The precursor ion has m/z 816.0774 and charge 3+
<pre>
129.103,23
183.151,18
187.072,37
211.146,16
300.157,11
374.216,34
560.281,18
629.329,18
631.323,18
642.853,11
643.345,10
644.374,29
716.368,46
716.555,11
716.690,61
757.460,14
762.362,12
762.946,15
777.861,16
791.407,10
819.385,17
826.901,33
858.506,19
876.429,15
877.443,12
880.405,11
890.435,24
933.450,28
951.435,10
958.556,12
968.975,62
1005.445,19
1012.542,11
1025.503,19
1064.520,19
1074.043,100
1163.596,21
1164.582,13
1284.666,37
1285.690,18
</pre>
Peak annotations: IP-CO internal 183.151; b2 187.072; IP internal 211.146; b3 300.157; y4 374.216; y6 560.281; y7 631.323; y8 762.362; y9 819.385; y17++ 826.901; y18++ 876.429; y10 890.435; y19++ 933.450; y20++ 968.975; y11 1005.445; y21++ 1025.503; y22++ 1074.043
Assignment: EGIPLANVVVDALQDAGMAADGAAR with a sodium ion in place of a proton (+21.982 Da); the site is not settled (confidence 90%)
Protein match: D-lysine 5,6-aminomutase alpha subunit (DEACI_2074, A0A8S0W384); Location: 59-83; Protein's organism: Acididesulfobacillus acetoxydans

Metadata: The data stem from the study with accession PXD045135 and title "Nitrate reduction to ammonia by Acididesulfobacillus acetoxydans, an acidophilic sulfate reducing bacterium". Taxon: Acididesulfobacillus acetoxydans. Protein digestion was performed with trypsin. Spectra from Orbitrap Exploris 480, fragmentation method HCD.